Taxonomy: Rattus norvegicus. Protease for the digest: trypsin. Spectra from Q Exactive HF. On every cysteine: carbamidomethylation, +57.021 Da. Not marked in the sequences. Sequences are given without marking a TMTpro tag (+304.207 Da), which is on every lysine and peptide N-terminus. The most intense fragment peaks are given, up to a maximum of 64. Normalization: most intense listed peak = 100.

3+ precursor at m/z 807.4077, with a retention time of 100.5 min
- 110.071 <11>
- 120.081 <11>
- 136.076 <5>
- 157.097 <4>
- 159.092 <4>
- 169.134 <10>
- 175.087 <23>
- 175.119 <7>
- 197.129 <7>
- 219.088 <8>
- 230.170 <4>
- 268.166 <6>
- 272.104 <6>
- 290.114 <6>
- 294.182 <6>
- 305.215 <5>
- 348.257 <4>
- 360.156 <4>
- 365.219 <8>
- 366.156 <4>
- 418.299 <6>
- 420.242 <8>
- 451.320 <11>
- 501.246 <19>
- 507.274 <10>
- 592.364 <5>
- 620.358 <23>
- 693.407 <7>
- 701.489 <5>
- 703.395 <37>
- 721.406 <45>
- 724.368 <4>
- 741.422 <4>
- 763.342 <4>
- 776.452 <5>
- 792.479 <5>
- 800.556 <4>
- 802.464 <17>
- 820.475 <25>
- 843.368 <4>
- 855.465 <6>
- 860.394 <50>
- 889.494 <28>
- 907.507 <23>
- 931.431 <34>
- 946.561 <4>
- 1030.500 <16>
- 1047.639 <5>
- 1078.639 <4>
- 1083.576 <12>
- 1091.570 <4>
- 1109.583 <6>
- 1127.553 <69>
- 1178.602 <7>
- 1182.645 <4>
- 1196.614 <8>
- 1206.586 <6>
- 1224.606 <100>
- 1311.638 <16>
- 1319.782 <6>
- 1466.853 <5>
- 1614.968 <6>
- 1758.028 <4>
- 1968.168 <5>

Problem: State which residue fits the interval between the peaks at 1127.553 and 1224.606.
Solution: The separation is 97.053, consistent with proline (P) at residue mass 97.053.

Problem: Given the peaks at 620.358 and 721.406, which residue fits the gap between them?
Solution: Measured gap 101.048 versus residue mass 101.048: a match to threonine (T).

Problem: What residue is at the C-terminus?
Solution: Arginine, symbol R.

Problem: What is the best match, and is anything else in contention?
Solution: DSLTVSW(+15.99)SPPVAPFDYYR (confidence 90%)

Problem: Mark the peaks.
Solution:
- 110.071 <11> none
- 120.081 <11> immonium F
- 136.076 <5> immonium Y
- 157.097 <4> none
- 159.092 <4> immonium W
- 169.134 <10> int PV-28
- 175.087 <23> none
- 175.119 <7> y1
- 197.129 <7> int PV
- 219.088 <8> none
- 230.170 <4> none
- 268.166 <6> int PVA
- 272.104 <6> int SW(+15.99)-18
- 290.114 <6> int SW(+15.99)
- 294.182 <6> int PPV
- 305.215 <5> whole tag
- 348.257 <4> none
- 360.156 <4> int PFD
- 365.219 <8> int PPVA
- 366.156 <4> none
- 418.299 <6> none
- 420.242 <8> b1
- 451.320 <11> none
- 501.246 <19> y3
- 507.274 <10> b2
- 592.364 <5> a3
- 620.358 <23> b3
- 693.407 <7> a4
- 701.489 <5> none
- 703.395 <37> b4-18
- 721.406 <45> b4
- 724.368 <4> none
- 741.422 <4> none
- 763.342 <4> y5
- 776.452 <5> none
- 792.479 <5> a5
- 800.556 <4> none
- 802.464 <17> b5-18
- 820.475 <25> b5
- 843.368 <4> y6-17
- 855.465 <6> none
- 860.394 <50> y6
- 889.494 <28> b6-18
- 907.507 <23> b6
- 931.431 <34> y7
- 946.561 <4> none
- 1030.500 <16> y8
- 1047.639 <5> none
- 1078.639 <4> none
- 1083.576 <12> none
- 1091.570 <4> b7-18
- 1109.583 <6> b7
- 1127.553 <69> y9
- 1178.602 <7> b8-18
- 1182.645 <4> none
- 1196.614 <8> b8
- 1206.586 <6> y10-18
- 1224.606 <100> y10
- 1311.638 <16> y11
- 1319.782 <6> none
- 1466.853 <5> none
- 1614.968 <6> none
- 1758.028 <4> none
- 1968.168 <5> none

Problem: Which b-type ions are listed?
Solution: b1, b2, b3, b4, b5, b6, b7 and b8.